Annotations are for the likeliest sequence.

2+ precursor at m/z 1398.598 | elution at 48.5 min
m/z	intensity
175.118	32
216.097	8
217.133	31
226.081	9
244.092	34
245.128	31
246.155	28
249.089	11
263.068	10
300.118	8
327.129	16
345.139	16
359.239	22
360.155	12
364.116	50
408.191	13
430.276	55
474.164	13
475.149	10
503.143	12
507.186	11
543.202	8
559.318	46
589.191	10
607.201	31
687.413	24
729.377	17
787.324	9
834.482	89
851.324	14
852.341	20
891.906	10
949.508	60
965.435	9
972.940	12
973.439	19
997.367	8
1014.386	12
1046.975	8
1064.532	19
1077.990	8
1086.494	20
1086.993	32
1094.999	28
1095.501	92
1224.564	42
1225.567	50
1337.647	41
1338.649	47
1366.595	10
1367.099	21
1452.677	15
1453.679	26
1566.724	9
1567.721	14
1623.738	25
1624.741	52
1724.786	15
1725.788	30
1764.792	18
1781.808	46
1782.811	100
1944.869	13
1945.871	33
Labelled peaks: 175.118: y1 +R, 246.155: y2 +A, 359.239: y3 +L, 430.276: y4 +A, 559.318: y5 +E, 687.413: y6 +K, 834.482: y7 +F, 949.508: y8 +D, 1064.532: y9 +D, 1224.564: y10 +C(cam), 1337.647: y11 +I, 1452.677: y12 +D, 1566.724: y13 +N, 1623.738: y14 +G, 1724.786: y15 +T, 1781.808: y16 +G, 1944.869: y17 +Y, 972.940: y17++, 1094.999: y19++ +PF, 244.092: b2 +NE, 345.139: b3 +T, 607.201: b5 +M(ox)D, 851.324: b7 +PF, 1014.386: b8 +Y, 1764.792: y16-NH3, 1086.494: y19-NH3++, 226.081: b2-H2O, 327.129: b3-H2O, 474.164: b4-H2O, 475.149: b4-NH3, 543.202: b5-CH4SO, 589.191: b5-H2O, 787.324: b7-CH4SO, 997.367: b8-NH3, 216.097: a2, 217.133: int(PF-CO), 245.128: int(PF), 249.089: int(TM(ox)), 263.068: int(M(ox)D), 360.155: int(DPF), 364.116: int(TM(ox)D), 408.191: int(PFY), 507.186: int(M(ox)DPF), 973.439: y17++ 13C, 1086.993: y19-NH3++ 13C, 1095.501: y19++ 13C, 1225.567: y10 13C, 1338.649: y11 13C, 1453.679: y12 13C, 1567.721: y13 13C, 1624.741: y14 13C, 1725.788: y15 13C, 1782.811: y16 13C, 1945.871: y17 13C
Possible peptides:
* NETM(ox)DPFYGTGNDIC(cam)DDFKEALAR via the M+1 peak, probability 90%
Mods: oxidation on M4 and carbamidomethylation on C15 | Chemical formula: C118H175N31O44S2 | Intensity explained: 92% | Order not shown by the fragments: N1-E2, M4-D5, P6-F7

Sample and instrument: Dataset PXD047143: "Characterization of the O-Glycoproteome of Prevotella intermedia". Sample species: Prevotella intermedia ATCC 25611 = DSM 20706. The sample: strain: ATCC 25611. The protease used was trypsin. MS used: Orbitrap Fusion Lumos.